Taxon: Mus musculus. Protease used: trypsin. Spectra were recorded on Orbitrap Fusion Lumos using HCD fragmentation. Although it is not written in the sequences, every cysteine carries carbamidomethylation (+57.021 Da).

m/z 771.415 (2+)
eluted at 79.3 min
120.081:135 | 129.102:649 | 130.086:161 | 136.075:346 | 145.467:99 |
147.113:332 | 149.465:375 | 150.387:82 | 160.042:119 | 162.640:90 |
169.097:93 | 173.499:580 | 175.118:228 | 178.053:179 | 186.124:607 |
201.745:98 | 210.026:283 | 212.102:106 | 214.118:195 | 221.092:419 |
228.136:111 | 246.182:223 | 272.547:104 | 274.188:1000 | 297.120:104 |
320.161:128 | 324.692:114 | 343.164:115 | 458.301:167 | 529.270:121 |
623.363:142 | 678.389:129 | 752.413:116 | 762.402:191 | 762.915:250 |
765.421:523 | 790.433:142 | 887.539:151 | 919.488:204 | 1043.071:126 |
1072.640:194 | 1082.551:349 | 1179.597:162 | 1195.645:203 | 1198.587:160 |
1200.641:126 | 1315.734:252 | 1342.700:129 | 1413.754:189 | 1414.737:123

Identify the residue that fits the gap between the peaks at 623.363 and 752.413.
The peaks are 129.050 apart, matching glutamate (E) with residue mass 129.043.

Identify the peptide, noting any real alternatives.
KAFLYEQTESVVK [0.99]

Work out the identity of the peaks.
y(1): 147.113
y(2): 246.182
y(7): 790.433
y(8): 919.488
y(9): 1082.551
y(10): 1195.645
y(11): 1342.700
y(12): 1413.754
b(5): 623.363
b(6): 752.413
y(1)-H2O: 129.102
y(1)-NH3: 130.086
b(10)-H2O: 1179.597
precursor-H2O^2+: 762.402
precursor-NH3^2+: 762.915
F immonium: 120.081
Y immonium: 136.075

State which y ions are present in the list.
y1, y2, y7, y8, y9, y10, y11 and y12.

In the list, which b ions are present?
b5 and b6.

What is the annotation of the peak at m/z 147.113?
The peak at m/z 147.113 is y(1): the last residue (K), charge 1+.